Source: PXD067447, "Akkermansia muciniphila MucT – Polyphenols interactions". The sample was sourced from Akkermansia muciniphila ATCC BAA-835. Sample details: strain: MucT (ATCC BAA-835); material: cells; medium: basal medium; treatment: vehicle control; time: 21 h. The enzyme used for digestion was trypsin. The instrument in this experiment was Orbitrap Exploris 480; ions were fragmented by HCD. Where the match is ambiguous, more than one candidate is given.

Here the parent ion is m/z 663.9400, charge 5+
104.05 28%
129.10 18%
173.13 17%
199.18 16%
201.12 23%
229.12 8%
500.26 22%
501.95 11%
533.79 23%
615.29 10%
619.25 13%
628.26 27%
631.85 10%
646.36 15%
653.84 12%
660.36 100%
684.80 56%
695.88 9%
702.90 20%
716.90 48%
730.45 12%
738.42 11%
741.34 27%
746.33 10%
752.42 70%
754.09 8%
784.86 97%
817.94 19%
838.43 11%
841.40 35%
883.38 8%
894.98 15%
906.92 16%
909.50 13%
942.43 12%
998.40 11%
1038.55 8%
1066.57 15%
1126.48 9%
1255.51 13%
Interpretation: HDASKPLFGLPVGIAMLSLIEQDHMDGGPNR [almost certain]
Mods: none | Formula: C145H231N41O44S2 | Mass error: +2.9 ppm | Explained intensity: 81% | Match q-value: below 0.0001 | Protein: GreA/GreB family elongation factor (Amuc_0531, B2UNZ9) | Protein positions: 352-382 | Measured neutral mass: 3314.664 Da | Residues whose order the peaks leave open: H1-L10, P11-V12, G27-R31
Ions assigned:
m/z 500.26: y5
m/z 615.29: y6 +D
m/z 746.33: y7 +M
m/z 883.38: y8 +H
m/z 998.40: y9 +D
m/z 1126.48: y10 +Q
m/z 1255.51: y11 +E
m/z 628.26: y11^2
m/z 684.80: y12^2 +I
m/z 741.34: y13^2 +L
m/z 784.86: y14^2 +S
m/z 841.40: y15^2 +L
m/z 906.92: y16^2 +M
m/z 942.43: y17^2 +A
m/z 1066.57: b10
m/z 533.79: b10^2
m/z 631.85: b12^2 +PV
m/z 660.36: b13^2 +G
m/z 716.90: b14^2 +I
m/z 752.42: b15^2 +A
m/z 501.95: b15^3
m/z 817.94: b16^2 +M
m/z 619.25: y11-18^2
m/z 173.13: internal LS-28
m/z 201.12: internal LS
m/z 104.05: Imm-M